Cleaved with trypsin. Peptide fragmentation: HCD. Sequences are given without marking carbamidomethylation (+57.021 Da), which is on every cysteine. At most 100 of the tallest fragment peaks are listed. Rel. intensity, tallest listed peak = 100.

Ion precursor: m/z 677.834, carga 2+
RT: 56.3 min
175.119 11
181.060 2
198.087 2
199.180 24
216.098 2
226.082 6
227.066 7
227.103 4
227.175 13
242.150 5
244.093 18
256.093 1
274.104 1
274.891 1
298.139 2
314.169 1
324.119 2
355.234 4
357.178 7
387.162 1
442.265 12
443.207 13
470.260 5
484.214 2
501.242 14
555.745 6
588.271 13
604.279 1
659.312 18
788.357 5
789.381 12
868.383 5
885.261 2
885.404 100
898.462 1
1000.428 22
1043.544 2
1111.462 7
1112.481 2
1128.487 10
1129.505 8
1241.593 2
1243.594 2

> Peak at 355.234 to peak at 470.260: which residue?
The difference is 115.026, which corresponds to aspartate (D), residue mass 115.027.

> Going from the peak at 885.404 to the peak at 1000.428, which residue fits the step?
The peaks are 115.024 apart, matching aspartate (D) with residue mass 115.027.

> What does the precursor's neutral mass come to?
Computed: 1353.653 Da. Method: (m/z − 1.00728) × 2.

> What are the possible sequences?
ILQDPEASPNDR, 99%

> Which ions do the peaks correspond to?
y1	175.119
a2	199.180
QD-CO internal	216.098
PE internal	227.103
b2	227.175
LQ internal	242.150
QD internal	244.093
PEA internal	298.139
b3	355.234
LQD internal	357.178
y3-NH3	387.162
a4	442.265
y8 2+	443.207
b4	470.260
y4-NH3	484.214
y4	501.242
y10-H2O 2+	555.745
y5	588.271
y6	659.312
y7	788.357
y8-NH3	868.383
y8	885.404
y9	1000.428
y10-NH3	1111.462
y10	1128.487
y11	1241.593

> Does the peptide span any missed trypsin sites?
None were missed.

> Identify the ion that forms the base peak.
m/z 885.404 is assigned as y8, that is, the last 8 residues (PEASPNDR), charge 1+.

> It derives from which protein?
Fumarate hydratase class I (AZI85_09150, A0A150WDX6, Bdellovibrio bacteriovorus), residues 70 to 81 (other genes whose proteins hold it: 2).